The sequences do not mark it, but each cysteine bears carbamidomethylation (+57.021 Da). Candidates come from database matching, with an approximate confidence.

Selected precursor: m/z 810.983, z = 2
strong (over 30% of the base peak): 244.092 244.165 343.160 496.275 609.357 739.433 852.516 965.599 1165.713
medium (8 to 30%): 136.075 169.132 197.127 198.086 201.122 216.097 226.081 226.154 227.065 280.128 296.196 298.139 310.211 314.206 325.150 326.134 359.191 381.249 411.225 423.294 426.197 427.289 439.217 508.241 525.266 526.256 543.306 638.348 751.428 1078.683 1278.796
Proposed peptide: QDVLSLILPVLADPK [very strong, 99%]
Chemical formula: C75H129N17O22
Share of listed intensity explained: 87%
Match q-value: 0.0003
Marked peaks:
m/z 169.13: internal PV-CO
m/z 197.13: internal PV
m/z 201.12: internal LS
m/z 216.10: a2
m/z 226.08: b2-H2O
m/z 226.15: y2-H2O
m/z 227.07: b2-NH3
m/z 244.09: b2
m/z 244.17: y2
m/z 296.20: internal LSL-H2O
m/z 310.21: internal LPV
m/z 314.21: internal LSL
m/z 325.15: b3-H2O
m/z 326.13: b3-NH3
m/z 343.16: b3
m/z 359.19: y3
m/z 381.25: internal PVLA
m/z 423.29: internal ILPV
m/z 427.29: internal LSLI
m/z 439.22: b4-NH3
m/z 496.28: internal PVLAD
m/z 525.27: b5-H2O
m/z 543.31: y5
m/z 638.35: b6-H2O
m/z 739.43: y7
m/z 751.43: b7-H2O
m/z 852.52: y8
m/z 965.60: y9
m/z 1078.68: y10
m/z 1165.71: y11
m/z 1278.80: y12

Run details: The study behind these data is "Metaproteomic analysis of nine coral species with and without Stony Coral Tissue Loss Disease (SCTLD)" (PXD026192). Experimental condition: organism: Dichocoenia stokesii; material: coral nubbin (tissue with skeleton). The protease here was trypsin. Mass spectrometer used: Orbitrap Fusion Lumos.